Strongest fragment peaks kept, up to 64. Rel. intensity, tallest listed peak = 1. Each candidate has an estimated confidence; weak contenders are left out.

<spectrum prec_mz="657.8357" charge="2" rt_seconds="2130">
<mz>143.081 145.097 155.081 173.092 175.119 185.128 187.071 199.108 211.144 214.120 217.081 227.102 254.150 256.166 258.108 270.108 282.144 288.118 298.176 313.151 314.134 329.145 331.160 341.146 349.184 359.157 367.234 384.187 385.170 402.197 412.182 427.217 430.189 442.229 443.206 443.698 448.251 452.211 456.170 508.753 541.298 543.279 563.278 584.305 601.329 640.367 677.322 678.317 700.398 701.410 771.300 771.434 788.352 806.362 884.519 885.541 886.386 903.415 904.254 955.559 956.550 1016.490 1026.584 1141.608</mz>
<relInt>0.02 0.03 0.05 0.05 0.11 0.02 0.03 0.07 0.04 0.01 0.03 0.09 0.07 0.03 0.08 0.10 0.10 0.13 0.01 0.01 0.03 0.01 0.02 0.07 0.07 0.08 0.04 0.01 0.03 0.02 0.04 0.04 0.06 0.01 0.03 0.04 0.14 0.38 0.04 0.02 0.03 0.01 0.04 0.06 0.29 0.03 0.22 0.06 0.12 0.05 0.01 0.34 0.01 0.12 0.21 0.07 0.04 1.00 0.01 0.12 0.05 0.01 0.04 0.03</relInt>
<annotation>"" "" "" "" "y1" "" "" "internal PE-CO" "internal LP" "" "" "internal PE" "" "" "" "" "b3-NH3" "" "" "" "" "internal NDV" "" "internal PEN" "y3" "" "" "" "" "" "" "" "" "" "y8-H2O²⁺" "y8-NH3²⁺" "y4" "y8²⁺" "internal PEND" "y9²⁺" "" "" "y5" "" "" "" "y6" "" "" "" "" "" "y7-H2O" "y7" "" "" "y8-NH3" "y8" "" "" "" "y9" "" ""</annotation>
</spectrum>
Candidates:
1) QAVLPENDVSSR, probability 99%
Modified residues: none
Calculated monoisotopic mass: 1313.6575 Da
Precursor error: -0.5 ppm
Backbone bonds with an ion: 8 of 11
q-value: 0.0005
Protein: Probable mannosyl-oligosaccharide alpha-1,2-mannosidase 1B (mns1B, Q4WRZ5)
Protein positions: 21-32

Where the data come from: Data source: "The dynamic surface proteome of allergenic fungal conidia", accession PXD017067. Digestion of the proteins employed trypsin. Source instrument: Q Exactive.